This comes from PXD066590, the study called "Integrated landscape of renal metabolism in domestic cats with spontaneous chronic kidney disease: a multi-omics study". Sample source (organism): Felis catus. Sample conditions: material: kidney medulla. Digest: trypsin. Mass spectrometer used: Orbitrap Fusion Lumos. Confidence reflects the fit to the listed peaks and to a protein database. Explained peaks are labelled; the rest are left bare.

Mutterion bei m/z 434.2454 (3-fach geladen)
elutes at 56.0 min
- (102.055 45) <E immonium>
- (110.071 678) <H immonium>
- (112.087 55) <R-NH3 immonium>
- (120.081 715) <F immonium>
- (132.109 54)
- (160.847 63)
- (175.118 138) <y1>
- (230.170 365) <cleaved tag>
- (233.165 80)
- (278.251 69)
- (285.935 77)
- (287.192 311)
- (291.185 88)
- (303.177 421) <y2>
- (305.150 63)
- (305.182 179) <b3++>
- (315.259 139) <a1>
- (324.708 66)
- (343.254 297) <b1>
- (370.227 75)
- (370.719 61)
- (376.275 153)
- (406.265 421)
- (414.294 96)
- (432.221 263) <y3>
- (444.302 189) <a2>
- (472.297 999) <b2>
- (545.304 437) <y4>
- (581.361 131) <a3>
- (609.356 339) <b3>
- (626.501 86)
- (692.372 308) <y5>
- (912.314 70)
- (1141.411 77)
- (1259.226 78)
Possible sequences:
* (tmt)-LEHFLEQR - 99%
PTMs: a TMT 6/10/11-plex tag on the N-terminus | Formula: C56[13C]4H94N15[15N]O16 | Calculated monoisotopic mass: 1299.7138 Da | Explained intensity: 74% | Bonds covered: 7 of 7 | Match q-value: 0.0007 | From protein: Receptor expression-enhancing protein 6 (A0ABI8A508) | Precursor neutral mass: 1299.714 Da | Order taken from the database: none